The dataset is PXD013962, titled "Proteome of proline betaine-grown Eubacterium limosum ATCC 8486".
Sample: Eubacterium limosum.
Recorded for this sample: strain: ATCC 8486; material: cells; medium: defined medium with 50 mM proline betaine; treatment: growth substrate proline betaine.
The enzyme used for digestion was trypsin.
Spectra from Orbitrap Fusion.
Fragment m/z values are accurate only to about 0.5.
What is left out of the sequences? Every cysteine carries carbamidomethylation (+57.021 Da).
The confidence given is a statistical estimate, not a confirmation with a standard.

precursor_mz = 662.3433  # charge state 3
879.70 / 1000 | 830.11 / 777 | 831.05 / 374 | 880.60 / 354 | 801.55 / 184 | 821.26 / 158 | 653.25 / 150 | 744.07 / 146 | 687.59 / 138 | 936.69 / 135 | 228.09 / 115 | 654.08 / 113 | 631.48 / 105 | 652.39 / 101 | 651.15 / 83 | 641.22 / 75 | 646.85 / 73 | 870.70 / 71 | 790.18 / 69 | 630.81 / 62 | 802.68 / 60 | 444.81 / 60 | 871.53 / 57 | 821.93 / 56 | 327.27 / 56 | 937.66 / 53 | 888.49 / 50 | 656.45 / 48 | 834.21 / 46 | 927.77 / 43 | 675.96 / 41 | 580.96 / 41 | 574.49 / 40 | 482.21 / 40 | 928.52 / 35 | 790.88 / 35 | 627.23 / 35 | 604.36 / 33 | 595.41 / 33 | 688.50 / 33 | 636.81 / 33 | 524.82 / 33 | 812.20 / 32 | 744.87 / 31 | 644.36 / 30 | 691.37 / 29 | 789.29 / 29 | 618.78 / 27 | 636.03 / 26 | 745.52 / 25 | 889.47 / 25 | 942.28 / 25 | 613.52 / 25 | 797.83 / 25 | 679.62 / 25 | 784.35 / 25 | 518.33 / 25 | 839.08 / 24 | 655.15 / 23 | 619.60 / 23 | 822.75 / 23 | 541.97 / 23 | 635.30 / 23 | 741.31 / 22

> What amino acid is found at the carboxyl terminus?
K, lysine.

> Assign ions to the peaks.
228.09 [b2], 327.27 [b3], 524.82 [y9++], 630.81 [y11++], 687.59 [y12++], 744.07 [y13++], 801.55 [y14++], 830.11 [y15++], 879.70 [y16++], 936.69 [y17++]

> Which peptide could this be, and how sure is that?
LNVGDLLIVSIDHSCAMK
Probability: 85%
Could also be: LNVGDLLIVAIDHSCAM[+15.9949]K (5%)
The evidence is split between these peptides.